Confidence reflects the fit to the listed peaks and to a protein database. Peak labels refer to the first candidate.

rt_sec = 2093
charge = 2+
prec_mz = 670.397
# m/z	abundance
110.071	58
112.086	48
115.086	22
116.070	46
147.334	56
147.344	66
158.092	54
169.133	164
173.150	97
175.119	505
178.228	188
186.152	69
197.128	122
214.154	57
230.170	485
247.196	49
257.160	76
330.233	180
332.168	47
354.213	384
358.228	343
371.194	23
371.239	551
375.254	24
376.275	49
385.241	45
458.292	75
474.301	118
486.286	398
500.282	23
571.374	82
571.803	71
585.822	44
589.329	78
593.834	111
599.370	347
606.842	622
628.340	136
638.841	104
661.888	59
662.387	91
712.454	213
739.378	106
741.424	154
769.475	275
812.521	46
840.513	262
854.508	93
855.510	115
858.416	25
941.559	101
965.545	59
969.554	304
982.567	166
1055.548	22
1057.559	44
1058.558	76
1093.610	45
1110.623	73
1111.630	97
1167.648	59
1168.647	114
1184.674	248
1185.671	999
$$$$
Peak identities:
| m/z | ion |
|---|---|
| 175.119 | y1 |
| 371.239 | y3 |
| 500.282 | y4 |
| 628.340 | y6 |
| 741.424 | y7 |
| 854.508 | y8 |
| 982.567 | y9 |
| 358.228 | b1 |
| 486.286 | b2 |
| 599.370 | b3 |
| 712.454 | b4 |
| 769.475 | b5 |
| 840.513 | b6 |
| 969.554 | b7 |
| 158.092 | y1-NH3 |
| 257.160 | y2-NH3 |
| 354.213 | y3-NH3 |
| 965.545 | y9-NH3 |
| 330.233 | a1 |
| 458.292 | a2 |
| 571.374 | a3 |
| 812.521 | a6 |
| 941.559 | a7 |
| 661.888 | prec-NH3^2 |
| 169.133 | PV-CO internal |
| 197.128 | PV internal |
| 371.194 | LGAE internal |
| 112.086 | imm R-NH3 |
| 230.170 | intact tag |
| 662.387 | prec-NH3^2 isotope |
Best candidate: (tmt)-QQLLGAEPVR
Conf.: 99%
Molecular formula: C56[13C]4H103N16[15N]O17 | Monoisotopic mass: 1338.7822 Da | Protein match: UBX domain protein 6 (Ubxn6, A0A0G2K012) | Species: Rattus norvegicus

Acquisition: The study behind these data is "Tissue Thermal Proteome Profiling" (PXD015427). Species: Rattus norvegicus. The peptides come from proteins digested with trypsin. Instrument = Q Exactive; fragmentation = HCD.